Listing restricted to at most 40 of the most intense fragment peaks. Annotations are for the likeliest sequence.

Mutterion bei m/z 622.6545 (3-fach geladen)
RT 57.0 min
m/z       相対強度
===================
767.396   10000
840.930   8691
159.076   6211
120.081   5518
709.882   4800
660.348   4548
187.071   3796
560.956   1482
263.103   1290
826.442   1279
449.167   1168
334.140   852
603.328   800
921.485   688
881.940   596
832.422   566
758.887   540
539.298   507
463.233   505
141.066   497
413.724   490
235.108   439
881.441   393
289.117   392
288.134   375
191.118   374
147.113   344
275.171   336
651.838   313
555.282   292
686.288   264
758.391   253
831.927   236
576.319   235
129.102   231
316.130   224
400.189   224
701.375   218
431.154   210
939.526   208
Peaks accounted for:
147.113  y1 +K
826.442  y8
413.724  y8^2+
939.526  y9 +L
686.288  b6
129.102  y1-18
Plausible peptides:
* QDAGQWLQLPSISGHTK [0.90]
Mods: none
Elemental formula: C82H128N24O26
Theoretical neutral mass: 1864.9432 Da
Bonds covered: 4 of 16
Source protein: Elongator complex protein 2 (elp2, O94533)
Species: Schizosaccharomyces pombe
Measured neutral mass: 1864.942 Da

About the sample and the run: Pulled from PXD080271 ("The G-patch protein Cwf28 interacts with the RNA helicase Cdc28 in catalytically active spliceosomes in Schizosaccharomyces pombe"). Sample organism: Schizosaccharomyces pombe. The proteins underwent trypsin digestion. The fragmentation method was HCD, and the measurements were made on LTQ Orbitrap Elite.